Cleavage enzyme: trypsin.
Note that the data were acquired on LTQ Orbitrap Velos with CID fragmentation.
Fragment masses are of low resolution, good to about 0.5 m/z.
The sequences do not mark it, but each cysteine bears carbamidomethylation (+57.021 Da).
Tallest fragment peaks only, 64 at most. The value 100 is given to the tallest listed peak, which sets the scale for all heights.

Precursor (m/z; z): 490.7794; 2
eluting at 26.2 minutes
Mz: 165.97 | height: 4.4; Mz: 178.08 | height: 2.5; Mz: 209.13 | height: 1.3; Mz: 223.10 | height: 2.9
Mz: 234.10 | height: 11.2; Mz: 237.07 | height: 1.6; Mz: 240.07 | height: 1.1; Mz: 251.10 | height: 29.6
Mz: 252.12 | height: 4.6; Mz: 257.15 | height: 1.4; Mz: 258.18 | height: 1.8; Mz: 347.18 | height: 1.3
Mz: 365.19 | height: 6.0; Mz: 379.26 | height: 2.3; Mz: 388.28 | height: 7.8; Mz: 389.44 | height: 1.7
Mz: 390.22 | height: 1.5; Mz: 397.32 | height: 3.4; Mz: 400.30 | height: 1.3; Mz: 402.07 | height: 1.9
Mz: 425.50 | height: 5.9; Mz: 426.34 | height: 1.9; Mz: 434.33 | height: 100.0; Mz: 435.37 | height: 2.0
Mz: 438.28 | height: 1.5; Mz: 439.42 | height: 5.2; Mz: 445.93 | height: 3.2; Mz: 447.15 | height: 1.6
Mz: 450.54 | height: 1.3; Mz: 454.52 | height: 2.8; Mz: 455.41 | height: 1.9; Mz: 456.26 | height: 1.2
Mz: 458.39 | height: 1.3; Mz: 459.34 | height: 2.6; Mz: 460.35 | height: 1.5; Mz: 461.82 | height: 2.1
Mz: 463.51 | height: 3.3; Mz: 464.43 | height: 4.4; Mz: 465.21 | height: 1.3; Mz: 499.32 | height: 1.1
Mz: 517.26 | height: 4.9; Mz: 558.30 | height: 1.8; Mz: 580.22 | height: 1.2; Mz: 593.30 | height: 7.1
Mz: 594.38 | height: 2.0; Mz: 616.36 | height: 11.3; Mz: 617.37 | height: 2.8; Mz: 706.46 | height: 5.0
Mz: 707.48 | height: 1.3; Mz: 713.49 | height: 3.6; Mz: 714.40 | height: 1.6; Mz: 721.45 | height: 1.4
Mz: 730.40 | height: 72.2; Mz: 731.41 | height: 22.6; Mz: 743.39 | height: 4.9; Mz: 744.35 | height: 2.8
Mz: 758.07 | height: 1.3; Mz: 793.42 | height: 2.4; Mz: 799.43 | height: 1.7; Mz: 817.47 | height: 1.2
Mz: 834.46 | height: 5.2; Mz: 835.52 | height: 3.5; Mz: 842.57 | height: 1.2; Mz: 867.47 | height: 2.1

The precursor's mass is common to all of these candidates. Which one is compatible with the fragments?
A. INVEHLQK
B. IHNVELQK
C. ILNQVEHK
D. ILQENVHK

Choice B (IHNVELQK).

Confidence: 99%
Interpreted peaks: a2+ = 223.10, b2-NH3+ = 234.10, b2+ = 251.10, b3+ = 365.19, y3+ = 388.28, y3+ iso1 = 389.44, y7++ = 434.33, y4+ = 517.26, b5+ = 593.30, b5+ iso1 = 594.38, y5+ = 616.36, y5+ iso1 = 617.37, b6+ = 706.46, b6+ iso1 = 707.48, y6+ = 730.40, y6+ iso1 = 731.41, b7+ = 834.46, b7+ iso1 = 835.52, y7+ = 867.47